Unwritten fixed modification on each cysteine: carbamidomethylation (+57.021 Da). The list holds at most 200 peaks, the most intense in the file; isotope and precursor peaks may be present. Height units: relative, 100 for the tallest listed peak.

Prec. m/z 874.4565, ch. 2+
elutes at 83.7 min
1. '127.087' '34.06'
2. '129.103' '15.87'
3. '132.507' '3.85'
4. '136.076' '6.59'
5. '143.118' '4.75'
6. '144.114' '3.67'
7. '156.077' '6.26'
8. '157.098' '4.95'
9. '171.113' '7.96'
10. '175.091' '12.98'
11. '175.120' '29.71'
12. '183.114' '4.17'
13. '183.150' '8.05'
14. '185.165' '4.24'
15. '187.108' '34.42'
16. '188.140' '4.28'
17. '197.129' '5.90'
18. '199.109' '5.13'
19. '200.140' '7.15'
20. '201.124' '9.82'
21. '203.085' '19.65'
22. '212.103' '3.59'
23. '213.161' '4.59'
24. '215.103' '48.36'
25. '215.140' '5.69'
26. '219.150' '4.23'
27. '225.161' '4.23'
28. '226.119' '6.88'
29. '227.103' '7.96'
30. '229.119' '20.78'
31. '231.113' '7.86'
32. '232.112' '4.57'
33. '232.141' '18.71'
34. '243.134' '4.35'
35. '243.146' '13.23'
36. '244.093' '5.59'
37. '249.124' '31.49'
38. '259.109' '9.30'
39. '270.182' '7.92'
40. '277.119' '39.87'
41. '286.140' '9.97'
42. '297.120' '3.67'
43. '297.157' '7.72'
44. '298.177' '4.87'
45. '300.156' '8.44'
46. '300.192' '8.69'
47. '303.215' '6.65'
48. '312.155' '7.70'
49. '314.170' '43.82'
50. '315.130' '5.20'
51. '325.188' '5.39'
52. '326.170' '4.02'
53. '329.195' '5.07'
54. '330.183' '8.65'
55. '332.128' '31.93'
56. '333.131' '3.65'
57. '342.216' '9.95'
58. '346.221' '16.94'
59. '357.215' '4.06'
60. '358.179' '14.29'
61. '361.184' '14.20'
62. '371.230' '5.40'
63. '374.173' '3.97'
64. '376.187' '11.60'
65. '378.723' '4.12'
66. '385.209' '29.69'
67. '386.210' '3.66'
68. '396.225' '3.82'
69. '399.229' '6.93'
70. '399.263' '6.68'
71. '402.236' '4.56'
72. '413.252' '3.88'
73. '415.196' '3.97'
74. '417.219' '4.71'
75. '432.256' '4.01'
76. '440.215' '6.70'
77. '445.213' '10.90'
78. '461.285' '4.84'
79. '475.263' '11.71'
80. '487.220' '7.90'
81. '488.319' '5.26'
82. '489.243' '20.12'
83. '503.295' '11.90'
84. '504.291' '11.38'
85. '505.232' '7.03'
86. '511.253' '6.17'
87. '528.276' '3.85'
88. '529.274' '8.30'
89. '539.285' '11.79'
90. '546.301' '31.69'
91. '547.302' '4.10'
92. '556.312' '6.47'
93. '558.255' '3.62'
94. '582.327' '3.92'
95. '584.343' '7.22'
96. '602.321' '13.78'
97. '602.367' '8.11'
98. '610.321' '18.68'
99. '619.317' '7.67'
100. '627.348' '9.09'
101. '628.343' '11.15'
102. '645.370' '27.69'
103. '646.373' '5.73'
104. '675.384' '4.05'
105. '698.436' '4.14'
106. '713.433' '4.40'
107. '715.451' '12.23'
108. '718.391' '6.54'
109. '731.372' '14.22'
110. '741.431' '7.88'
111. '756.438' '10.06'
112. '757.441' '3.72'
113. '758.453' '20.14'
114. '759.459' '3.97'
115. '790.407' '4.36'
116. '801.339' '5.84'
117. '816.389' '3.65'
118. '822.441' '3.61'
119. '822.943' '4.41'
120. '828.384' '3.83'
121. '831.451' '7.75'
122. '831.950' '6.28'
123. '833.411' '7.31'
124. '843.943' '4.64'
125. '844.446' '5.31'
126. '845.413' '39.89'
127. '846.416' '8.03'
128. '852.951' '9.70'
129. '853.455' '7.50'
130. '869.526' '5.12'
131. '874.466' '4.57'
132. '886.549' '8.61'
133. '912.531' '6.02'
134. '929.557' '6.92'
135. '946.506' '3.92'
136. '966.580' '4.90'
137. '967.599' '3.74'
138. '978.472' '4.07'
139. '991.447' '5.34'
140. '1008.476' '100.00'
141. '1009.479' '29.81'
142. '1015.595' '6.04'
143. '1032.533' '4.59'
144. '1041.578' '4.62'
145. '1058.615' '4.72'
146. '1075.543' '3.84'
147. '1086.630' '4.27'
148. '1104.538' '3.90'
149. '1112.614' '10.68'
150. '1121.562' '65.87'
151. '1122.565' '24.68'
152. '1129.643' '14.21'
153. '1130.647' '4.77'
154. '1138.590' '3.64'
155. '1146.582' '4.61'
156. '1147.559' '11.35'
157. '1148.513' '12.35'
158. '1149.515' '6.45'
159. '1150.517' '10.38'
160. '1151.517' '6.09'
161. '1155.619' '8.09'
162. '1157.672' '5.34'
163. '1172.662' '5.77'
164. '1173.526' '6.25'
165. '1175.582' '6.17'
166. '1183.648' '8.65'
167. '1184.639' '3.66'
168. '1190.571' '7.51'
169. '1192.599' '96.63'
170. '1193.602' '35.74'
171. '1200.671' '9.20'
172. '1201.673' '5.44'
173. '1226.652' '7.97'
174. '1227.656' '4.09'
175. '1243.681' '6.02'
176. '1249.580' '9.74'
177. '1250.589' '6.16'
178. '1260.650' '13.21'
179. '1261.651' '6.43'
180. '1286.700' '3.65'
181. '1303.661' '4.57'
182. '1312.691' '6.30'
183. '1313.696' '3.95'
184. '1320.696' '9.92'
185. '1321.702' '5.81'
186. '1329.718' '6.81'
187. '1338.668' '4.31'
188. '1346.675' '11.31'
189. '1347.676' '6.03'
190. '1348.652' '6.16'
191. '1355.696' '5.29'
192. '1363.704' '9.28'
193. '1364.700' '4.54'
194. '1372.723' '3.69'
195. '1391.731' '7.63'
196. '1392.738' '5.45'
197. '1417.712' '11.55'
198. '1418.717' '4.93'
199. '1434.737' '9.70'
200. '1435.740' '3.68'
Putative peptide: DVVAK[Carbamyl]AIYNEIQEGR (90%)
Formula: C75H122N22O26; Calculated mass: 1746.8901 Da; Bond coverage: 13 of 14; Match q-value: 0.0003; Order not shown by the fragments: D1-V2
Fragment annotation:
| m/z | ion |
|---|---|
| 1008.48 | y8 |
| 1192.60 | y10 |
| 1121.56 | y9 |
| 215.10 | b2 |
| 314.17 | b3 |
| 845.41 | y7 |
| 1193.60 | y10 iso1 |
| 187.11 | a2 |
| 1009.48 | y8 iso1 |
| 175.12 | y1 |
| 385.21 | b4 |
| 1122.57 | y9 iso1 |
| 489.24 | y4 |
| 232.14 | y2 |
| 610.32 | b6-NH3 |
| 731.37 | y6 |
| 361.18 | y3 |
| 243.15 | int(AK[Carbamyl]) |
| 539.29 | b5-NH3 |
| 1417.71 | y12-NH3 |
| 1346.68 | y11-NH3 |
| 342.22 | int(VAK[Carbamyl]) |
| 1434.74 | y12 |
| 1363.70 | y11 |
| 627.35 | b6 |
| 846.42 | y7 iso1 |
| 171.11 | int(VA) |
| 270.18 | int(VVA) |
| 136.08 | imm(Y) |
| 556.31 | b5 |
| 1175.58 | y10-NH3 |
| 1347.68 | y11-NH3 iso1 |
| 215.14 | int(EI-CO) |
| 244.09 | int(NE) |
| 991.45 | y8-NH3 |
| 315.13 | int(QEG) |
| 1418.72 | y12-NH3 iso1 |
| 143.12 | int(VA-CO) |
| 1146.58 | b10 |
| 1364.70 | y11 iso1 |
| 243.13 | int(EI) |
| 357.22 | a4 |
| 1104.54 | y9-NH3 |
| 413.25 | int(VAK[Carbamyl]A) |
| 828.38 | y7-NH3 |
| 1435.74 | y12 iso1 |
| 297.12 | int(QEG-H2O) |
| 386.21 | b4 iso1 |

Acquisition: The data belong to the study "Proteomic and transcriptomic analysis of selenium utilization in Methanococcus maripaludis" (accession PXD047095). Organism of origin: Methanococcus maripaludis. Sample details: strain: JJ (DSM 2067); genome: CP026606; material: cells; medium: McSe medium. Protein digestion was performed with trypsin. Acquisition: HCD on Q Exactive.